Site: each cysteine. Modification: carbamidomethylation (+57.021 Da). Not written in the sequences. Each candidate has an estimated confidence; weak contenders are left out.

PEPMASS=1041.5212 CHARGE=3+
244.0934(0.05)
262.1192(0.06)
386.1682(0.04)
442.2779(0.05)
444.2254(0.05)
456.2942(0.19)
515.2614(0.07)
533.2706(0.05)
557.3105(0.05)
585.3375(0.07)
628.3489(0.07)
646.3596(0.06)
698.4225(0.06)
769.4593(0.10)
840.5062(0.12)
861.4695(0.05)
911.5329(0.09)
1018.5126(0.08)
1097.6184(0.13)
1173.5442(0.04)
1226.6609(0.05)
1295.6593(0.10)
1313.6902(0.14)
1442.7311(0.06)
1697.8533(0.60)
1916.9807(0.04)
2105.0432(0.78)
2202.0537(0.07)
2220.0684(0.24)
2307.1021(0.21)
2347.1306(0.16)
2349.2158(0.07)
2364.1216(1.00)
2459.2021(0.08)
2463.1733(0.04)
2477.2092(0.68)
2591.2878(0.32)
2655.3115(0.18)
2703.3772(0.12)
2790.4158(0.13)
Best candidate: GGFASLLLGSNGMACAAHSEGPVVVVPRPDR as its M+1 isotope
Certainty: 0.55
Other candidates: something unlisted, 0.45
Measured neutral mass: 3121.542 Da (M+1 peak)
Explained peaks:
244.0934(0.05) "n/a"
262.1192(0.06) "b3"
386.1682(0.04) "n/a"
442.2779(0.05) "n/a"
444.2254(0.05) "n/a"
456.2942(0.19) "n/a"
515.2614(0.07) "b6-H2O"
533.2706(0.05) "b6"
557.3105(0.05) "n/a"
585.3375(0.07) "n/a"
628.3489(0.07) "b7-H2O"
646.3596(0.06) "b7"
698.4225(0.06) "n/a"
769.4593(0.10) "n/a"
840.5062(0.12) "n/a"
861.4695(0.05) "n/a"
911.5329(0.09) "n/a"
1018.5126(0.08) "n/a"
1097.6184(0.13) "n/a"
1173.5442(0.04) "n/a"
1226.6609(0.05) "n/a"
1295.6593(0.10) "n/a"
1313.6902(0.14) "n/a"
1442.7311(0.06) "n/a"
1697.8533(0.60) "n/a"
1916.9807(0.04) "y18"
2105.0432(0.78) "y20"
2202.0537(0.07) "y21-NH3"
2220.0684(0.24) "n/a"
2307.1021(0.21) "n/a"
2347.1306(0.16) "n/a"
2349.2158(0.07) "n/a"
2364.1216(1.00) "n/a"
2459.2021(0.08) "y24-NH3"
2463.1733(0.04) "n/a"
2477.2092(0.68) "n/a"
2591.2878(0.32) "n/a"
2655.3115(0.18) "n/a"
2703.3772(0.12) "n/a"
2790.4158(0.13) "n/a"

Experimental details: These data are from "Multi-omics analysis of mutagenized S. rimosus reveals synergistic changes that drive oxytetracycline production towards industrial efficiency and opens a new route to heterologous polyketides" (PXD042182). Biological source: Streptomyces rimosus subsp. rimosus. Cleaved with trypsin. Instrument used: Q Exactive HF. These are deconvoluted peaks, so an ion of higher charge, the precursor included, can appear at its 1+ m/z.